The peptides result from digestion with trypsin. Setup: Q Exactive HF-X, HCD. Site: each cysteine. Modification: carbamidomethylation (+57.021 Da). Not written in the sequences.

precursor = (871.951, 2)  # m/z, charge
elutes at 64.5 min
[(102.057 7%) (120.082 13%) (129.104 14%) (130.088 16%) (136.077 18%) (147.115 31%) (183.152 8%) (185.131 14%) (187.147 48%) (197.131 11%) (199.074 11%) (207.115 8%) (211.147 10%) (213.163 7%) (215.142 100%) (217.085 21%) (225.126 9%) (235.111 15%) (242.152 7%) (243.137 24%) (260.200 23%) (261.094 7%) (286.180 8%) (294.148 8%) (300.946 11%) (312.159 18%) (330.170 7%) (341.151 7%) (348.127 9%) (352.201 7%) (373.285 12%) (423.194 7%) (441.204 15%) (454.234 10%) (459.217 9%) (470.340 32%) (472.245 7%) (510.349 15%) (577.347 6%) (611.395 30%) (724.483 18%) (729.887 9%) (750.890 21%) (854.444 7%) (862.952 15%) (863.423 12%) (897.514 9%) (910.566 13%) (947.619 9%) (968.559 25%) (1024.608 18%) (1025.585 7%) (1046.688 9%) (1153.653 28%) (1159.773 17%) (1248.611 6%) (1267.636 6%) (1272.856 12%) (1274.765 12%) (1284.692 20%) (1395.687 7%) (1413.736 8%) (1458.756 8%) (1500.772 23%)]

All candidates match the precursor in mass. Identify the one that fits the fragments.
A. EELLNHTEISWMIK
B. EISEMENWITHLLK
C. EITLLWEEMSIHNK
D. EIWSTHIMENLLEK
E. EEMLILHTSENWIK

Choice B, EISEMENWITHLLK. Matching b and y ions: 2 for A, 16 for B, 4 for C, 4 for D and 2 for E.

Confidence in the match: confident
Peak annotations: 102.06 = a1, 129.10 = y1-H2O, 130.09 = y1-NH3, 147.12 = y1, 199.07 = int SE-H2O, 215.14 = a2, 217.09 = int SE, 225.13 = b2-H2O, 243.14 = b2, 260.20 = y2, 261.09 = int EM, 312.16 = b3-H2O, 330.17 = b3, 348.13 = int SEM, 352.20 = int ITH, 373.29 = y3, 441.20 = b4-H2O, 459.22 = b4, 510.35 = y4, 611.40 = y5, 724.48 = y6, 750.89 = y12++, 862.95 = prec-H2O++, 910.57 = y7, 1024.61 = y8, 1153.65 = y9, 1284.69 = y10, 1413.74 = y11, 1500.77 = y12